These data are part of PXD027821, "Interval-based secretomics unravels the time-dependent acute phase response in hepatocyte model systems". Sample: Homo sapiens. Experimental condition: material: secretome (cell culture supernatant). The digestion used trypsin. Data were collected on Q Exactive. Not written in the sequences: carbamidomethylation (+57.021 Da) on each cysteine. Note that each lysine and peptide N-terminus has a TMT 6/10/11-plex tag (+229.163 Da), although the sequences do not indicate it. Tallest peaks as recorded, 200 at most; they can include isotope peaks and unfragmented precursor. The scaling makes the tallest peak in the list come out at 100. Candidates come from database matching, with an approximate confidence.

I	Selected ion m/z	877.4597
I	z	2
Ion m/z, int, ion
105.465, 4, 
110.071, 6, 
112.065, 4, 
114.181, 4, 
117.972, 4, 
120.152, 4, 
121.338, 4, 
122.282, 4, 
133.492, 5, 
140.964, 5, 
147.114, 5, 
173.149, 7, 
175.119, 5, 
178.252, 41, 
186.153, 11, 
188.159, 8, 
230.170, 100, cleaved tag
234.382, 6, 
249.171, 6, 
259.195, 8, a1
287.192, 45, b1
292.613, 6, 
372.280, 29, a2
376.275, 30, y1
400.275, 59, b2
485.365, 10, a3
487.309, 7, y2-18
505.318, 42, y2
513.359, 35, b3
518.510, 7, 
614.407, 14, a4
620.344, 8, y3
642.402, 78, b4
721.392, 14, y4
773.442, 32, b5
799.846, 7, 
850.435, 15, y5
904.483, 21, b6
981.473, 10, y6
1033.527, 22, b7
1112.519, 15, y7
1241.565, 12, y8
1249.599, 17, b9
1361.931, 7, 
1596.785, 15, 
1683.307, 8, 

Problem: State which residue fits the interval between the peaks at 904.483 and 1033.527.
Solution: A residue mass of 129.043, that of glutamate (E), matches the observed gap of 129.044.

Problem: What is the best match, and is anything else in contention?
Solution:
1. GLLEMMETDEK (99%)

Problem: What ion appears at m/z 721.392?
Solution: m/z 721.392 corresponds to y4, i.e. the last 4 residues (TDEK), charge 1+.